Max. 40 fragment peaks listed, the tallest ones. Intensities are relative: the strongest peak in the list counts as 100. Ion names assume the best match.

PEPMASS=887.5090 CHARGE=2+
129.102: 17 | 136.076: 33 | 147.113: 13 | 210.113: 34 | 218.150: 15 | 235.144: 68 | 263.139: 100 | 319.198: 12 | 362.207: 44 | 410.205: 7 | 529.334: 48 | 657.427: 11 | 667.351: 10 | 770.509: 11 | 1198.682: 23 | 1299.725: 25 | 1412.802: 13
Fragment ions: 263.139 b_2 | 235.144 a_2 | 529.334 y_5 | 362.207 b_3 | 136.076 immonium Y | 1299.725 y_12 | 1198.682 y_11 | 129.102 y_1-H2O | 218.150 y_2 | 1412.802 y_13 | 147.113 y_1 | 319.198 y_3 | 770.509 y_7 | 657.427 y_6
Sequences that fit:
  YVVLTGNQELKPLTAK (confidence 0.99)
Modifications: none
Formula: C81H136N20O24
Precursor error: -0.1 ppm
Matched intensity: 90%
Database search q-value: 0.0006
Protein: Aquaporin-9 (aqp-2, Q17571)
Measured neutral mass: 1773.003 Da

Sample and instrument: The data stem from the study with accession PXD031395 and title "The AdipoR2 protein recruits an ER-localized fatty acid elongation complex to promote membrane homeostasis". Species in the dataset: Caenorhabditis elegans and Homo sapiens. Sample conditions: material: whole worms; extract: anti-HA immunoprecipitate; method: Q Exactive HF, HCD. The sample was digested using trypsin. Ion dissociation was performed by HCD.